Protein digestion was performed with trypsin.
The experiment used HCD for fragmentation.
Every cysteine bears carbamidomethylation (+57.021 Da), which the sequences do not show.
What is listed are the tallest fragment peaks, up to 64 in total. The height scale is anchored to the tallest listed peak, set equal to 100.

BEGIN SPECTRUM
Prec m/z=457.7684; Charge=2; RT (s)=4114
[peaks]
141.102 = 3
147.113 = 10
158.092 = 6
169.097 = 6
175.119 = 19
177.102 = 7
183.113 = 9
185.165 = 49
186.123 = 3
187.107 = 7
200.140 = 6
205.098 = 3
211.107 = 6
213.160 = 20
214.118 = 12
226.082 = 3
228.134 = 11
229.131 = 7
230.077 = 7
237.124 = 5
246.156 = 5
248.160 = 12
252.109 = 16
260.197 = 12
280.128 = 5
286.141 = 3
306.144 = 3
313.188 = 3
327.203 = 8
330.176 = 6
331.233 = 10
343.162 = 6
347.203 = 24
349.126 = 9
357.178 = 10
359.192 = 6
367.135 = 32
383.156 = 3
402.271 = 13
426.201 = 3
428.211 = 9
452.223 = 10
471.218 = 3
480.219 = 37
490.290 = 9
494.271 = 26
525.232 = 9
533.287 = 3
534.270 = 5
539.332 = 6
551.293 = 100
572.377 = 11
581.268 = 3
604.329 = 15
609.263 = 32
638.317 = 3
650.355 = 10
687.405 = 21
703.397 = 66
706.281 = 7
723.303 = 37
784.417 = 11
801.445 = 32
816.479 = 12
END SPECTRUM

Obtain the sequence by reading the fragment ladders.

Precursor record: m/z 457.7684 | charge 2+ | neutral mass 913.522 Da.

y fragments, read from the C-terminus, starting with one water and one proton (19.018):
y1 147.113: +128.095 = K
y2 260.197: +113.084 = L/I
y3 331.233: +71.036 = A
y4 402.271: +71.038 = A
y6 572.377: +170.106 = perhaps A + V, or G + L/I (order unknown)
y7 687.405: +115.028 = D
y8 801.445: +114.040 = N
From the last y ion to the whole peptide (MH+): 113.08 = L/I

b ladder from the N-terminus, baseline proton = 1.007:
b2 228.134: +227.127 = perhaps A + R, or L/I + N, or Q + V (order unknown)
b3 343.162: +115.028 = D

The steps fix LND(170.106 Da)AALK, where a mass stands for residues that they leave open. Any L could be I.

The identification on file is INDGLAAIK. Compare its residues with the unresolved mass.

170.106: GL, 170.106 by calculation
The whole peptide comes to 913.523 Da, against 913.522 measured.

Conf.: confident
Assignments:
147.11  y1
200.14  a2
211.11  b2-NH3
228.13  b2
260.20  y2
331.23  y3
343.16  b3
383.16  b4-NH3
402.27  y4
572.38  y6
638.32  b7-NH3
687.41  y7
784.42  y8-NH3
801.45  y8
Probable second peptide in the scan: HNDLENVGFTAR [z=3] - y1 175.12, y2 246.16, b2 252.11, y3 347.20, b3 367.14, b4 480.22, y4 494.27, y5 551.29, b5 609.26, b6 723.30